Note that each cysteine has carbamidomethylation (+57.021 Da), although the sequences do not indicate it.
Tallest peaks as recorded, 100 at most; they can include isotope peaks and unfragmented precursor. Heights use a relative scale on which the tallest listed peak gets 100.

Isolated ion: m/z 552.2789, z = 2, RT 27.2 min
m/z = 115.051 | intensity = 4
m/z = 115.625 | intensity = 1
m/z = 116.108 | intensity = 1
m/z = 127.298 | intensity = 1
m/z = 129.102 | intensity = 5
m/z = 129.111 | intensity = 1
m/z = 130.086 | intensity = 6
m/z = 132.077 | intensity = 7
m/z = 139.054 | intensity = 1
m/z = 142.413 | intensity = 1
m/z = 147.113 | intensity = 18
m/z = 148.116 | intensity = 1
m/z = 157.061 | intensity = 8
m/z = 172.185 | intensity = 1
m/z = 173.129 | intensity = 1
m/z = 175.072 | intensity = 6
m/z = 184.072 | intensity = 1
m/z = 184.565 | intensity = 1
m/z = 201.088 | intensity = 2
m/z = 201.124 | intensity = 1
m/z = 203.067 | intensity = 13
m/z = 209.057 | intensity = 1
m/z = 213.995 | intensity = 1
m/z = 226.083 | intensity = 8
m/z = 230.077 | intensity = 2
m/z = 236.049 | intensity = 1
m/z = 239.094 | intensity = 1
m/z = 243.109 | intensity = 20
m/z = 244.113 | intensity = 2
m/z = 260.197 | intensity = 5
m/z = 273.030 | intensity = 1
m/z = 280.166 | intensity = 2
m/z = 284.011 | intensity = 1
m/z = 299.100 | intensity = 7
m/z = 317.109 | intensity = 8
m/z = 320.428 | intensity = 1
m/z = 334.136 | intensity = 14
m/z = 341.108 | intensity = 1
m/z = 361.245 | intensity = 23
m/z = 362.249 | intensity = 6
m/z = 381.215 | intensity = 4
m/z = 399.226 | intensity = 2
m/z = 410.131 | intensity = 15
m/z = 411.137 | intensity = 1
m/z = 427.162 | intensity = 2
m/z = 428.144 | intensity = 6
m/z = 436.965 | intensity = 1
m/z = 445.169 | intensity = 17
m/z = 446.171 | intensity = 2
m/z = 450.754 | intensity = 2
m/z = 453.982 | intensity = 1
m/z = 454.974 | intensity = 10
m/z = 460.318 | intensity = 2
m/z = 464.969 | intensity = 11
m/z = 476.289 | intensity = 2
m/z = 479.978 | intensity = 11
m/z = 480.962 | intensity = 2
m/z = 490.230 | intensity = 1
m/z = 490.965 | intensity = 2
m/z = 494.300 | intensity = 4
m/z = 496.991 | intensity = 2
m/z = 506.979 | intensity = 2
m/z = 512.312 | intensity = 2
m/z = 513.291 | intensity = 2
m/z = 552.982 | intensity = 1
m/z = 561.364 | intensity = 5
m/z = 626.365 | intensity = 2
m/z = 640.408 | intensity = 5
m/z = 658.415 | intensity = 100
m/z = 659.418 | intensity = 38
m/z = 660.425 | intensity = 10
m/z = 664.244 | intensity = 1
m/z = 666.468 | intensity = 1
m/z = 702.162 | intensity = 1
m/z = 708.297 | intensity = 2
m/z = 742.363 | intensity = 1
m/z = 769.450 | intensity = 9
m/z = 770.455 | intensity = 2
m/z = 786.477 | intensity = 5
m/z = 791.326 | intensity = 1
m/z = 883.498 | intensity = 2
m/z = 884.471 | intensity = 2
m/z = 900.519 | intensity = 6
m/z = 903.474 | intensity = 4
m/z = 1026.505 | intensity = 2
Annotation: 147.113 y(1)+ | 260.197 y(2)+ | 361.245 y(3)+ | 460.318 y(4)+ | 561.364 y(5)+ | 658.415 y(6)+ | 786.477 y(7)+ | 900.519 y(8)+ | 203.067 b(2)+ | 317.109 b(3)+ | 445.169 b(4)+ | 129.102 y(1)-H2O+ | 130.086 y(1)-NH3+ | 640.408 y(6)-H2O+ | 769.450 y(7)-NH3+ | 883.498 y(8)-NH3+ | 299.100 b(3)-H2O+ | 427.162 b(4)-H2O+ | 428.144 b(4)-NH3+ | 175.072 a(2)+ | 173.129 int. TV-CO | 201.124 int. TV | 230.077 int. DN | 243.109 int. NQ | 399.226 int. PTVT | 512.312 int. PTVTI | 148.116 y(1)+ 13C | 244.113 int. NQ 13C | 362.249 y(3)+ 13C | 446.171 b(4)+ 13C | 659.418 y(6)+ 13C | 660.425 y(6)+ 13C2 | 770.455 y(7)-NH3+ 13C
Sequence: SDNQPTVTIK at M+1 [0.90]
Chemical formula: C46H79N13O18 | Monoisotopic mass: 1101.5666 Da | Intensity explained: 69% | Backbone bonds with an ion: 8 of 9 | Protein's organism: Homo sapiens | Observed mass: 1102.543 Da (M+1 peak) | Order not shown by the fragments: S1-D2

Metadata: The sample analysed here came from Homo sapiens. Fragmentation = HCD.